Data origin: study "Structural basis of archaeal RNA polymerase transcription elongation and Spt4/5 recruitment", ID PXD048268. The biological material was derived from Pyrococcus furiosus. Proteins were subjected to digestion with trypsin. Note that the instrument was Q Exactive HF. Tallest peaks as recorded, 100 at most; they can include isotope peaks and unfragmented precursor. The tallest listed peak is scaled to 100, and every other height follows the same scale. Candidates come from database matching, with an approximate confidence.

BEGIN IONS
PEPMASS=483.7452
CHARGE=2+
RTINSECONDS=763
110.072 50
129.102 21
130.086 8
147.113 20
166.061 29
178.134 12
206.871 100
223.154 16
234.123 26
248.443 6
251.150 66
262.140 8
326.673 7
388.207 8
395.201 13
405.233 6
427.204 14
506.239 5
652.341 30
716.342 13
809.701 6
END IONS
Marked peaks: 147.113 is y1; 262.140 is y2; 716.342 is y6; 427.204 is y7++; 251.150 is b2; 388.207 is b3; 129.102 is y1-H2O; 130.086 is y1-NH3; 652.341 is y6-CH4SO; 395.201 is y7-CH4SO++; 223.154 is a2; 110.072 is imm(H)
ID: LHHM(ox)VADK
Confidence: 99%
Modified residues: oxidation on M4
Elemental formula: C41H67N13O12S
Monoisotopic mass: 965.4753 Da
Precursor error: +0.6 ppm
Bond coverage: 5 of 7
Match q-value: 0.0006
Protein: DNA-directed RNA polymerase subunit beta (PF1564, Q8U0M3)
Species: Pyrococcus furiosus